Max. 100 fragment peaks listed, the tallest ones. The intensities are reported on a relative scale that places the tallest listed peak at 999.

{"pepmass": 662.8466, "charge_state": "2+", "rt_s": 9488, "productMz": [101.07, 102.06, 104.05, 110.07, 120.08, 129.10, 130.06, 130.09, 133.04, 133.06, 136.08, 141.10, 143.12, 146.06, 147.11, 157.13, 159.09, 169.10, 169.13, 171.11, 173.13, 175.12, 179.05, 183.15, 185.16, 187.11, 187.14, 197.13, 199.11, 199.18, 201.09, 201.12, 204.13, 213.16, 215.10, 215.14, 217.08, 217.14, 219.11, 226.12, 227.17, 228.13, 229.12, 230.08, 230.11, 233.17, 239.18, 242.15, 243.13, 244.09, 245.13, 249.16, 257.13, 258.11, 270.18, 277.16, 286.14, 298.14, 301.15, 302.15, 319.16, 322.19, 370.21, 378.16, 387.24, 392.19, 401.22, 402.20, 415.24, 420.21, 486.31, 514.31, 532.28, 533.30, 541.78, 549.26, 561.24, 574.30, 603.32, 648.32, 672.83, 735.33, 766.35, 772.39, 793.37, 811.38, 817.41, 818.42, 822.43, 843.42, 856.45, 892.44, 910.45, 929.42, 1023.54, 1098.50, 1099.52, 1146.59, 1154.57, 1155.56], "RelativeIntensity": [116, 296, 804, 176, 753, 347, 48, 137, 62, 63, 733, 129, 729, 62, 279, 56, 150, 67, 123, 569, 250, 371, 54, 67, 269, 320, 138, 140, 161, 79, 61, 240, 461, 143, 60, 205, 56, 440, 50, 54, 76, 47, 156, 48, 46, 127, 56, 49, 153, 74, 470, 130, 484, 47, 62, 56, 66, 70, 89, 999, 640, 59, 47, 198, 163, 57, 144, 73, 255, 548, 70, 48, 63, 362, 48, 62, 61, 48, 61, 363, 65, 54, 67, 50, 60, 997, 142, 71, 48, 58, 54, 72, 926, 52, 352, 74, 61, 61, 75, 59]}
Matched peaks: [(147.11, "y1+"), (204.13, "y2+"), (319.16, "y3+"), (420.21, "y4+"), (533.30, "y5+"), (648.32, "y6+"), (811.38, "y7+"), (910.45, "y8+"), (1023.54, "y9+"), (1154.57, "y10+"), (171.11, "b2+"), (302.15, "b3+"), (415.24, "b4+"), (514.31, "b5+"), (129.10, "y1-H2O+"), (130.09, "y1-NH3+"), (187.11, "y2-NH3+"), (402.20, "y4-H2O+"), (793.37, "y7-H2O+"), (892.44, "y8-H2O+"), (143.12, "a2+"), (387.24, "a4+"), (486.31, "a5+"), (185.16, "internal LV-CO"), (187.14, "internal IT-CO"), (197.13, "internal IT-H2O"), (201.12, "internal DI-CO"), (213.16, "internal LV"), (215.14, "internal IT"), (217.08, "internal TN[Deamidated]"), (217.14, "internal IM-CO"), (229.12, "internal DI"), (245.13, "internal IM"), (378.16, "internal VYD"), (104.05, "M immonium"), (136.08, "Y immonium")]
Likeliest peptide: GIMLVYDITN[Deamidated]GK
P(correct): 99%
Alternative assignments: none
Stretches of unproven order: G1-I2

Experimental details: The biological source of the sample is Homo sapiens. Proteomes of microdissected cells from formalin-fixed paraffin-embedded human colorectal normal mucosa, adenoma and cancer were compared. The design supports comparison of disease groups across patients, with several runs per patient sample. Sample details: material: colorectal tissue, microdissected cells (FFPE); clinical group: cancer. Spectra were acquired by HCD fragmentation.